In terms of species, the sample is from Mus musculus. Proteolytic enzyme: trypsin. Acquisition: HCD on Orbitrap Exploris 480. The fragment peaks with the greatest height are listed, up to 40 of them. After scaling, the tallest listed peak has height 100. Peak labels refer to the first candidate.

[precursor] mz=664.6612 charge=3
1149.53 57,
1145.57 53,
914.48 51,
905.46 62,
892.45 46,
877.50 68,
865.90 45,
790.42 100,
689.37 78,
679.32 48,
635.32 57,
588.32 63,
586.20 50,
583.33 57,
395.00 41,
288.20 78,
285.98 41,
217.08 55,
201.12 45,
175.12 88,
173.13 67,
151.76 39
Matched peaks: 175.12 is y1, 217.08 is internal DT, 288.20 is y2, 586.20 is internal PEDED, 588.32 is y4, 689.37 is y5, 790.42 is y6, 905.46 is y7, 1149.53 is y9
Best candidate: ILKDFPEDEDTTNWLR
Probability correct: 0.90
Molecular formula: C89H134N22O30
Calculated monoisotopic mass: 1990.9636 Da
Precursor mass error: -0.9 ppm
Explained intensity: 49%
Bonds covered: 7 of 15
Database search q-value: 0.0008
Source protein: Neutrophil cytosol factor 4 (Ncf4, P97369)
Taxon: Mus musculus
Precursor neutral mass: 1990.962 Da
Order not shown by the fragments: I1-E7, D8-E9, N13-W14